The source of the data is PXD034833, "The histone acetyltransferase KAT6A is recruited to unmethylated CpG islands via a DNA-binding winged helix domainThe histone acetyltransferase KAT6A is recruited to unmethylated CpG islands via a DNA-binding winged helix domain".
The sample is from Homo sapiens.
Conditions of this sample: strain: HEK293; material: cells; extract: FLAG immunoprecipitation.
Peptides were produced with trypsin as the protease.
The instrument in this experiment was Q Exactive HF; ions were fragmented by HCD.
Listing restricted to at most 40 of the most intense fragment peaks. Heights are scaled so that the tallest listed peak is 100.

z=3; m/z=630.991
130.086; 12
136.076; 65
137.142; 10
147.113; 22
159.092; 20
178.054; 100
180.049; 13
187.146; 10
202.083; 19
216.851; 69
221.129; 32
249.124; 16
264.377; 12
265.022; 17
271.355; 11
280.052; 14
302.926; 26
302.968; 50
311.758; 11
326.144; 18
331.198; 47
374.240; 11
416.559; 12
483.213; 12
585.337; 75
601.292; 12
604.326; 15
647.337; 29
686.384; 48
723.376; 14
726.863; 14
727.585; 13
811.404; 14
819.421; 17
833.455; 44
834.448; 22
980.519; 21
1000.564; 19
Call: STKTGTAYTFFTPNNIK [0.99]
Mods: none
Intensity explained: 42%
Bonds covered: 8 of 16
Species: Homo sapiens
Precursor neutral mass: 1889.951 Da
Annotated peaks:
* 130.086 = y1-17
* 136.076 = imm. Y
* 147.113 = y1
* 159.092 = b3^2
* 326.144 = PNN internal
* 331.198 = TKT internal
* 374.240 = y3
* 585.337 = y5
* 647.337 = b7
* 686.384 = y6
* 833.455 = y7
* 980.519 = y8